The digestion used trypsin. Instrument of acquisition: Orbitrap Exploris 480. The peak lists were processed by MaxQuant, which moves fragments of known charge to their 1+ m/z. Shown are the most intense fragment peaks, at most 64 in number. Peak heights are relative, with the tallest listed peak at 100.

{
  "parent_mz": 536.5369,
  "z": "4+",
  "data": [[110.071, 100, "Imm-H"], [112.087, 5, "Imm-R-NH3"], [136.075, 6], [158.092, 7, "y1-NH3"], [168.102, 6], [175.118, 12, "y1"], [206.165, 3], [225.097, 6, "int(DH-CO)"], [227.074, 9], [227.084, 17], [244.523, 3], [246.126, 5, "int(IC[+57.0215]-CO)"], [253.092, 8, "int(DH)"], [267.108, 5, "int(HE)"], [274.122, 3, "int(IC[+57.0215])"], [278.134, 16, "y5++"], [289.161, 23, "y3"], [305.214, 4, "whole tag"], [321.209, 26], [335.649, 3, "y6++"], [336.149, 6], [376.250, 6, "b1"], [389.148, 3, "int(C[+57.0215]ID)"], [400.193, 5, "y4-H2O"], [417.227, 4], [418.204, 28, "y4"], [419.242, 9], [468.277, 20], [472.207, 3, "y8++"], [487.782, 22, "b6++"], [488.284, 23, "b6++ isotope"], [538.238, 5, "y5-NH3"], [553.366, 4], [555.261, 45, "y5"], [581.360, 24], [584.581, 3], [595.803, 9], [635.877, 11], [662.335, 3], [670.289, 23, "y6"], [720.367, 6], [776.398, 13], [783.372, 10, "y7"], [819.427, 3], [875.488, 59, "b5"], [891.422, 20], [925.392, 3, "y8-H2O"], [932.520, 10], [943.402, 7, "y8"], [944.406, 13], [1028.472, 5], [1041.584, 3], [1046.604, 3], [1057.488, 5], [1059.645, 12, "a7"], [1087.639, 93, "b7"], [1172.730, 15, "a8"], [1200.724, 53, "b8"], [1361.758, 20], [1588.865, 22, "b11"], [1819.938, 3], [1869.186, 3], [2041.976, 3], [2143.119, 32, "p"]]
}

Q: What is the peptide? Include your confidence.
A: [+304.2071]-AIRDDVLIC[+57.0215]IDHEGGR
Confidence: 99%
Other candidates: none found

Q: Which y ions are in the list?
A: y1, y3, y4, y5, y6, y7 and y8.

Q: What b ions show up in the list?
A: b1, b5, b6, b7, b8 and b11.